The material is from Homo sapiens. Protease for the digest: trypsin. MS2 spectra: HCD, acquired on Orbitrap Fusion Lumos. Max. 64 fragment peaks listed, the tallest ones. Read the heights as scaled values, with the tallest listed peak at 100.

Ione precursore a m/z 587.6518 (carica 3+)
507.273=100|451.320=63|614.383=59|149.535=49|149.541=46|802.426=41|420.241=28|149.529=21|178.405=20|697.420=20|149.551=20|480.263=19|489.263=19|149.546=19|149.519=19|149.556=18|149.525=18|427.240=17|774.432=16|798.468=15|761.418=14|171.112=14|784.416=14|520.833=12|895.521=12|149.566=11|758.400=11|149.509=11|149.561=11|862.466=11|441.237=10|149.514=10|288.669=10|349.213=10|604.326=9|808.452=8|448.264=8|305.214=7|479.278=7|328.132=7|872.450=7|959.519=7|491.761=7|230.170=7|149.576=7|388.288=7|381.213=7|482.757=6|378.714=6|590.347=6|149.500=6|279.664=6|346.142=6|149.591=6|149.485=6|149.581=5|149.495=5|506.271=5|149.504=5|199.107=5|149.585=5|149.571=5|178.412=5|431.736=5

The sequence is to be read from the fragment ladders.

Precursor m/z 587.6518 at 3+ works out to 1759.934 Da neutral mass.

y-ion ladder, read starting at the C-terminus, from H2O plus a proton (19.018):
y1 451.320: +432.302 = K(+304.21)
y2 614.383: +163.063 = Y
y3 761.418: +147.035 = M(+15.99)
y4 862.466: +101.048 = T
y5 959.519: +97.053 = P
From the last y ion up to MH+: 801.42 = a gap of unknown composition

b series, N-terminal residue first, counted from a proton (1.007):
b1 420.241: +419.234 = D with the terminal +304.21
b2 507.273: +87.032 = S
b3 604.326: +97.053 = P
b5 802.426: +198.100 = maybe P + T; order not shown

Combined: [TMTpro]-DSP[gap 198.100]PTM[Oxidation]YK[TMTpro]. These steps give only the mass of each gap.

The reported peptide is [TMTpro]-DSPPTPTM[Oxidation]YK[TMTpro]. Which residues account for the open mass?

The gap of 198.100 is PT, calculated 198.100.
Calculated mass 1759.931 Da; observed 1759.934 Da.

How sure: firm, 99%
Fragment ions: int PT-CO 171.11; int PT 199.11; whole tag 305.21; int PTM[Oxidation]-H2O 328.13; int PTM[Oxidation] 346.14; y3-CH4SO++ 349.21; y3++ 381.21; b1+ 420.24; y4++ 431.74; y5-CH4SO++ 448.26; y1+ 451.32; a2+ 479.28; y5++ 480.26; b2-H2O+ 489.26; b2+ 507.27; b3+ 604.33; y2+ 614.38; y3-CH4SO+ 697.42; y3+ 761.42; a5+ 774.43; b5-H2O+ 784.42; y4-CH4SO+ 798.47; b5+ 802.43; y4+ 862.47; y5-CH4SO+ 895.52; y5+ 959.52